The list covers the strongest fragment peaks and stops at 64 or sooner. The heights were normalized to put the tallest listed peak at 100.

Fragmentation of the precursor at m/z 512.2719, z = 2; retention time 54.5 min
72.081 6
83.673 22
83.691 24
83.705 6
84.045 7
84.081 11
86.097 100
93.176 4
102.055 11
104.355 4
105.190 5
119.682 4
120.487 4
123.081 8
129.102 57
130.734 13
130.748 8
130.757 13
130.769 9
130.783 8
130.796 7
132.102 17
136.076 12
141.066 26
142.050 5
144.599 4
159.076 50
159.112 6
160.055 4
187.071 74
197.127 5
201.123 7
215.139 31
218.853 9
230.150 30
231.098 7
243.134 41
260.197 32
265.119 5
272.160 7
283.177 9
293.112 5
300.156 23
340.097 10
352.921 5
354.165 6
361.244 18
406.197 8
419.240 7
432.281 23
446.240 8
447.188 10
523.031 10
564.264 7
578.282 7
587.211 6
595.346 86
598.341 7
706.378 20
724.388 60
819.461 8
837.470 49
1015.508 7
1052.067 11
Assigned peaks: immonium L/I at 86.097, y5 at 595.346, b2 at 187.071, y6 at 724.388, a2 at 159.076, y7 at 837.470, int EL at 243.134, y2 at 260.197, int EL-CO at 215.139, int TK at 230.150, b3 at 300.156, y4 at 432.281, y6-H2O at 706.378, y3 at 361.244, y1 at 132.102, immonium Y at 136.076, immonium E at 102.055, immonium K-NH3 at 84.081, y7-H2O at 819.461, int LEY at 406.197, a3 at 272.160, y7²⁺ at 419.240, immonium E-H2O at 84.045, int EY at 293.112, int EY-CO at 265.119
Peptide matches:
* GELEYATKI (99%)
Modified residues: none
Formula: C46H74N10O16
Theoretical neutral mass: 1022.5284 Da
Precursor error: +0.8 ppm
Explained intensity: 66%
Backbone bonds with an ion: 7 of 8
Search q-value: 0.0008
Protein match: PITH domain-containing protein 1 (PITHD1, Q9GZP4)
Location: 135-143
Protein's organism: Homo sapiens
Precursor neutral mass: 1022.529 Da
Stretches of unproven order: G1-E2

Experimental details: The analysed material came from Homo sapiens. Sample details: material: lung tumor tissue; clinical group: non-small cell lung carcinoma; extract: MHC class I immunoprecipitation (W6/32), eluted peptides. Enzyme field: none; sample not digested. The mass spectrometer used for acquisition was orbitrap.